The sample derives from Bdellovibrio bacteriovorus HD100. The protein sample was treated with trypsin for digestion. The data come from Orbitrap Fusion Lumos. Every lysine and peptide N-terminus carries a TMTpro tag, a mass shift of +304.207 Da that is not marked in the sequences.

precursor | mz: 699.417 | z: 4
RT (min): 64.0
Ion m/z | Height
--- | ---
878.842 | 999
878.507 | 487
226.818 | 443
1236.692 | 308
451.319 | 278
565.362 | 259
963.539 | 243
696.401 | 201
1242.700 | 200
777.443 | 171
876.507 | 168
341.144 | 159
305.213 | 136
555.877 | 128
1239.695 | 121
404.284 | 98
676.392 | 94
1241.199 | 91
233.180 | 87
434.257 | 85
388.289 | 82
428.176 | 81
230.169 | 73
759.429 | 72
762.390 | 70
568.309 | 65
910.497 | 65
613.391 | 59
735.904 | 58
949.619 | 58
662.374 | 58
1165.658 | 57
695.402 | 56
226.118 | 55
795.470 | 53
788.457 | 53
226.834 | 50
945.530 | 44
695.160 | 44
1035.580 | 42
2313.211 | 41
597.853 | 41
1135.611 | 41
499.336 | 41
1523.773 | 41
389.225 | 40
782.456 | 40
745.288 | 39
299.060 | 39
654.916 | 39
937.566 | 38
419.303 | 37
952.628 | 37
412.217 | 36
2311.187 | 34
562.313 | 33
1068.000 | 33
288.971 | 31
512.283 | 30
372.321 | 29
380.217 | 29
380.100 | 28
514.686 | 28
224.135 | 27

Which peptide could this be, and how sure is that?
EQAEKEFVDIKNK, probability 99%

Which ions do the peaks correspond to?
451.32 y1, 565.36 y2, 499.34 y3^2, 555.88 y4^2, 613.39 y5^2, 434.26 b1, 562.31 b2, 762.39 b4, 597.85 b5^2, 662.37 b6^2, 735.90 b7^2, 695.16 parent-NH3^4, 305.21 cleaved tag
Further peaks fit a co-eluting peptide: SIGNTVSPQDVMNK (3+, m/z 700.05): 676.39 b4, 696.40 y3, 777.44 b5, 795.47 y4, 876.51 b6, 910.50 y5, 963.54 b7, 1135.61 y7